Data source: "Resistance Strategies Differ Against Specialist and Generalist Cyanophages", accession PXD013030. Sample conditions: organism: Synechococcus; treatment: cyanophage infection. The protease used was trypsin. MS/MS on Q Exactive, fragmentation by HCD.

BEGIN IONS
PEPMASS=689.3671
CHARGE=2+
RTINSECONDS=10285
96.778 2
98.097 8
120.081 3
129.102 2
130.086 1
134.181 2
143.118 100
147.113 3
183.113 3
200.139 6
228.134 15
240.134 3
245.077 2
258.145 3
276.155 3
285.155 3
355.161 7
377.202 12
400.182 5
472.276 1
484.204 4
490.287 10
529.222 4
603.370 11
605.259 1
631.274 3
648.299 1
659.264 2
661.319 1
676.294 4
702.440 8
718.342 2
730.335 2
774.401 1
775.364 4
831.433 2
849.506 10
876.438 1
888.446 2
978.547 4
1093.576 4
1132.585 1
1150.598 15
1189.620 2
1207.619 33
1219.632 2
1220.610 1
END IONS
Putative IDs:
* [Carbamidomethyl]-LGGDEFVLLTEK [favoured]
What each peak is:
y1	147.113
y2	276.155
y3	377.202
y4	490.287
y5	603.370
y6	702.440
y7	849.506
y8	978.547
y9	1093.576
y10	1150.598
y11	1207.619
b2	228.134
b3	285.155
b4	400.182
b5	529.222
b6	676.294
b7	775.364
b8	888.446
y1-18	129.102
y1-17	130.086
y2-18	258.145
y4-18	472.276
y10-18	1132.585
y11-18	1189.620
a1	143.118
a2	200.139
a6	648.299
int DE	245.077
immonium F	120.081